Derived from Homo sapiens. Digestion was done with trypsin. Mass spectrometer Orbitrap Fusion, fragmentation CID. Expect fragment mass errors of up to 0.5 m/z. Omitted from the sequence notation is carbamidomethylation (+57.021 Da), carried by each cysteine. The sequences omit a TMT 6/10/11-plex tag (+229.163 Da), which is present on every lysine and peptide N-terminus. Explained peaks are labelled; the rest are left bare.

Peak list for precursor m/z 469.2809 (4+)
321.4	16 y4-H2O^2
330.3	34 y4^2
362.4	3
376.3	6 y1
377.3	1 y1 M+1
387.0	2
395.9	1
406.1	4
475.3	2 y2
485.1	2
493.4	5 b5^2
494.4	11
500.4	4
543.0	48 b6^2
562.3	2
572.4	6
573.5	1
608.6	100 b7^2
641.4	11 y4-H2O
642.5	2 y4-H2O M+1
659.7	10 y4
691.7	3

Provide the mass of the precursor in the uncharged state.
The calculation (m/z − 1.00728) × 4 returns 1873.094 Da.

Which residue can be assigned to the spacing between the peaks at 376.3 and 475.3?
The separation is 99.0, consistent with valine (V) at residue mass 99.1.

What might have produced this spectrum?
GKPEDVMPSVK
ID confidence: high
Next best: nothing close

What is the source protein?
Ubiquitin domain-containing protein UBFD1 (UBFD1, O14562), residues 197 to 207.

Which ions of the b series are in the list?
b5, b6 and b7.

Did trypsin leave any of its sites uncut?
None were missed.